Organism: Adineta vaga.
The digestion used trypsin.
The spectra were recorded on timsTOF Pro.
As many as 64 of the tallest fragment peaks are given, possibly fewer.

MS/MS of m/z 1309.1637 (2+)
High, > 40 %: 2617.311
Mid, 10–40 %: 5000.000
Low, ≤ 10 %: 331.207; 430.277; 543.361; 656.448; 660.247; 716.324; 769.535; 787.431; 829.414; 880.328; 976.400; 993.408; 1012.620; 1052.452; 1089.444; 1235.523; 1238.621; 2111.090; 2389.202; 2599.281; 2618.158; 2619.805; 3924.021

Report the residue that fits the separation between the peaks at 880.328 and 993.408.
Delta = 113.080; match: leucine or isoleucine (L/I) (residue mass 113.084).

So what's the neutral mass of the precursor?
The expression (m/z − 1.00728) × 2 evaluates to 2616.313 Da.

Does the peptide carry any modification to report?
None to report.

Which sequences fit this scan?
LDSDNDGYLNQQEIENLLLVVGR
Chance of being right: 0.99

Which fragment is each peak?
331.207 y3; 430.277 y4; 543.361 y5; 656.448 y6; 660.247 b6; 769.535 y7; 880.328 b8; 976.400 b9-NH3; 993.408 b9; 1012.620 y9; 1089.444 b10-H2O; 1235.523 b11; 2389.202 y21; 2617.311 parent

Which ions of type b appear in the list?
b6, b8, b9 and b11.

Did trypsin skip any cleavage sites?
There are none.

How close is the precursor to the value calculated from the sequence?
The calculated m/z equals 1309.1588; accordingly, the error equals +3.7 ppm.